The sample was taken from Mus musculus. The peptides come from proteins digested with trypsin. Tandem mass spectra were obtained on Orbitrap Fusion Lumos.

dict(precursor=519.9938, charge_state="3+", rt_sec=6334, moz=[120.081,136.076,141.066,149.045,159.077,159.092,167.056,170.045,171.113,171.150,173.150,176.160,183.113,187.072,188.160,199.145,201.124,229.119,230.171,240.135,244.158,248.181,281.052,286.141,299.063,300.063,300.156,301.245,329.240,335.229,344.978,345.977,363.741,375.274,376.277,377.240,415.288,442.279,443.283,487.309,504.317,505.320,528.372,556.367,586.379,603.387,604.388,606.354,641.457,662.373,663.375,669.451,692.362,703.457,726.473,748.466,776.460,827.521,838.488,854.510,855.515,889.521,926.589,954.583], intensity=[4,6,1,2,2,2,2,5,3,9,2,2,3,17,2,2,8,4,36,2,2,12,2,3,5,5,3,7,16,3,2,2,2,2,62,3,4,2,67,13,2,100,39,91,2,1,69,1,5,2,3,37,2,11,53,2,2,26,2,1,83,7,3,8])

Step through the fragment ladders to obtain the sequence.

The precursor m/z of 519.9938 at charge 3+ translates to a neutral mass of 1556.960 Da.

y ladder, starting at 19.018 for water plus a proton, read from the C-terminus:
y1 376.277: +357.259 = K(+229.16)
y2 505.320: +129.043 = E
y3 604.388: +99.068 = V
y4 703.457: +99.069 = V
y 889.521: +186.064 = possibly W, or A + D, or E + G (order not shown)
From the last y ion up to MH+: 668.45 = unidentified residues

b series, read from the N-terminus, beginning at a proton (1.007):
b1 329.240: +328.233 = V with the terminal +229.16
b2 443.283: +114.043 = N
b3 556.367: +113.084 = L/I
b4 669.451: +113.084 = L/I
b5 726.473: +57.022 = G
b6 855.515: +129.042 = E
b7 954.583: +99.068 = V
Gap between the last b ion and the whole peptide (MH+, less water): 585.37 = unidentified residues

The peptide (+229.16)-VNILGEVVEK(+229.16) is the match, with a theoretical mass of 1556.954 Da. Caveat: nothing in these steps tells L from I.

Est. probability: 99%
Ions assigned: 159.077 [internal GE-CO]; 171.113 [internal LG]; 171.150 [internal VV-CO]; 187.072 [internal GE]; 199.145 [internal VV]; 201.124 [internal EV-CO]; 229.119 [internal EV]; 230.171 [tag ion]; 244.158 [y2-H2O²⁺]; 286.141 [internal GEV]; 300.156 [internal LGE]; 301.245 [a1]; 329.240 [b1]; 376.277 [y1]; 415.288 [a2]; 443.283 [b2]; 487.309 [y2-H2O]; 505.320 [y2]; 528.372 [a3]; 556.367 [b3]; 586.379 [y3-H2O]; 604.388 [y3]; 641.457 [a4]; 669.451 [b4]; 703.457 [y4]; 726.473 [b5]; 827.521 [a6]; 838.488 [b6-NH3]; 855.515 [b6]; 889.521 [y6]; 926.589 [a7]; 954.583 [b7]